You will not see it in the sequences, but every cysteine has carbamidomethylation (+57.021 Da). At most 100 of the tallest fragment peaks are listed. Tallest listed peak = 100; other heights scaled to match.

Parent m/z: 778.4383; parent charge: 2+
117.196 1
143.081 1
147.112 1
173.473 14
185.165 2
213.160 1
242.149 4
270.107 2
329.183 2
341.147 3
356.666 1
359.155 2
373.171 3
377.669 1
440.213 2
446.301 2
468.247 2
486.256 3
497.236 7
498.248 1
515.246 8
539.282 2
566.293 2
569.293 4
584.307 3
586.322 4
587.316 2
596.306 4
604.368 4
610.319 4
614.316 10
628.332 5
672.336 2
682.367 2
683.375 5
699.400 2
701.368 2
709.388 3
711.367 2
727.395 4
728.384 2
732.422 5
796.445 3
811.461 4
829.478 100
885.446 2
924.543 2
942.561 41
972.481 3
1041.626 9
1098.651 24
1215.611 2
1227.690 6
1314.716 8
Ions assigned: {"y1": 147.112, "y4": 446.301, "y6": 604.368, "y8": 732.422, "y9": 829.478, "y10": 942.561, "y11": 1041.626, "y12": 1098.651, "y13": 1227.690, "y14": 1314.716, "b2": 143.081, "b3": 242.149, "b4": 329.183, "b6": 515.246, "b7": 614.316, "b8": 727.395, "y9-H2O": 811.461, "y10-H2O": 924.543, "b5-H2O": 440.213, "b6-H2O": 497.236, "b7-H2O": 596.306, "b8-H2O": 709.388, "a7": 586.322, "a8": 699.400, "internal VL-CO": 185.165, "internal VL": 213.160, "internal VSEG": 373.171}
Candidate: AAVSEGVLPGAGTSLVK (99%)
Elemental formula: C68H118N18O23
Mass error: +0.2 ppm
Explained intensity: 77%
Bonds covered: 11 of 16
Residues whose order the peaks leave open: G10-A11, G12-T13, S14-V16

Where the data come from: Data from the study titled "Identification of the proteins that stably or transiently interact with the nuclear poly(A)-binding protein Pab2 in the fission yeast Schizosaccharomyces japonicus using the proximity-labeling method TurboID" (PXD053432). Sample from Schizosaccharomyces japonicus. Conditions of this sample: material: vegetative cells; genotype: Pab2-TurboID fusion; treatment: bait: Pab2-TurboID proximity labeling; extract: streptavidin enrichment of biotinylated proteins. Proteolysis was carried out with trypsin. Measured on Orbitrap Fusion (HCD).